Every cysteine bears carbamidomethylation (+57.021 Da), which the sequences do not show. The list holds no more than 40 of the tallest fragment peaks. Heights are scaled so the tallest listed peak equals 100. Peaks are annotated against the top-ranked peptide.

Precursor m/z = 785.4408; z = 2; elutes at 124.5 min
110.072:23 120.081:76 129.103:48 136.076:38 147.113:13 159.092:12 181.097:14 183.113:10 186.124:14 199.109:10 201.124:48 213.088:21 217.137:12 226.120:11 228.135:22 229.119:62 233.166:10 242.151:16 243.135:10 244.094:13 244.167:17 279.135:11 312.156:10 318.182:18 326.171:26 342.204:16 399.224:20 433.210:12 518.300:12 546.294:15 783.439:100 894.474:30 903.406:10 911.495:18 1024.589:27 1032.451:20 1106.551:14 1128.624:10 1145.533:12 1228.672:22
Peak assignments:
147.113	y1
244.167	y2
783.439	y7
911.495	y8
1024.589	y9
1228.672	y11
229.119	b2
342.204	b3
399.224	b4
546.294	b5
129.103	y1-H2O
894.474	y8-NH3
201.124	a2
518.300	a5
226.120	internal-QP
228.135	internal-VQ
242.151	internal-LQ
318.182	internal-LGF
120.081	Imm-F
Match: DLLGFLQPVQQSPK (0.99)
Mods: none
Molecular formula: C72H116N18O21
Backbone bonds with an ion: 8 of 13
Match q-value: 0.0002
Measured neutral mass: 1568.867 Da
Stretches of unproven order: D1-L2, P8-S12

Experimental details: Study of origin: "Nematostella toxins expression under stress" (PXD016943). Sample organism: Nematostella vectensis. Sample conditions: material: whole polyps (3 females pooled); strain: North Carolina population; treatment: control (20 °C, normal conditions). The enzyme used for digestion was trypsin. Fragmentation: HCD; instrument: Q Exactive.